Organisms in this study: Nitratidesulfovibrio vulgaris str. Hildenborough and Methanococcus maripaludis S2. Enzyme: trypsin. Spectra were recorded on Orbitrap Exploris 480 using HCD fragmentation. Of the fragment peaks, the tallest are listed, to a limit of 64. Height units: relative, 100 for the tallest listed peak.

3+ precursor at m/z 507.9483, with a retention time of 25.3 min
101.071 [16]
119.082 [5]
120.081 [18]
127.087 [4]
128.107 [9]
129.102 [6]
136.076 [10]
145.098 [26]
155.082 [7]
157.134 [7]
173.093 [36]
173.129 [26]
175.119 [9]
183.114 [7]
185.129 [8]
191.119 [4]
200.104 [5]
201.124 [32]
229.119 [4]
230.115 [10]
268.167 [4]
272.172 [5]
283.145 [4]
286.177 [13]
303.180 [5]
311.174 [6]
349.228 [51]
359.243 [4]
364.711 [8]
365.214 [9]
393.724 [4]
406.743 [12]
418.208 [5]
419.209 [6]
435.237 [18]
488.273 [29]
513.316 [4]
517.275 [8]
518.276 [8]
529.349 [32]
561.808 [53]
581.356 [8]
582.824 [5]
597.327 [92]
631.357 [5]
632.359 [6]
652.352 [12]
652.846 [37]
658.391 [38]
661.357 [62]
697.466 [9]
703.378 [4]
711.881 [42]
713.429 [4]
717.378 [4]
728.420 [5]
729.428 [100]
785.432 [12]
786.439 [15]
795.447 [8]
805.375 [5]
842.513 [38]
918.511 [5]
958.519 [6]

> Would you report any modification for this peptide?
None.

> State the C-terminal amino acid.
Arginine, R.

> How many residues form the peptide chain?
13 residues long.

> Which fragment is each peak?
175.119 is y1+ +R | 272.172 is y2+ +P | 349.228 is y6++ | 406.743 is y7++ +D | 488.273 is y8++ +Y | 561.808 is y9++ +F | 597.327 is y10++ +A | 661.357 is y11++ +Q | 711.881 is y12++ +T | 201.124 is b2+ +VT | 581.356 is y5-NH3+ | 795.447 is y7-NH3+ | 958.519 is y8-NH3+ | 652.352 is y11-H2O++ | 652.846 is y11-NH3++ | 183.114 is b2-H2O+ | 311.174 is b3-H2O+ | 173.129 is a2+ | 200.104 is int QA | 230.115 is int TQ | 101.071 is imm(Q) | 120.081 is imm(F) | 136.076 is imm(Y)

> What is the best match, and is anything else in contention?
VTQAFYDVGLRPR (prob. 99%)

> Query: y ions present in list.
y1, y2, y6, y7, y8, y9, y10, y11 and y12.

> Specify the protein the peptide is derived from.
Outer membrane efflux protein (DVU_3097, Q726L0, Nitratidesulfovibrio vulgaris), residues 170 to 182.

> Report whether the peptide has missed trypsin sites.
No missed cleavages.

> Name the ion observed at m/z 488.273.
The peak at m/z 488.273 belongs to y8++, i.e. the last 8 residues (YDVGLRPR), charge 2+.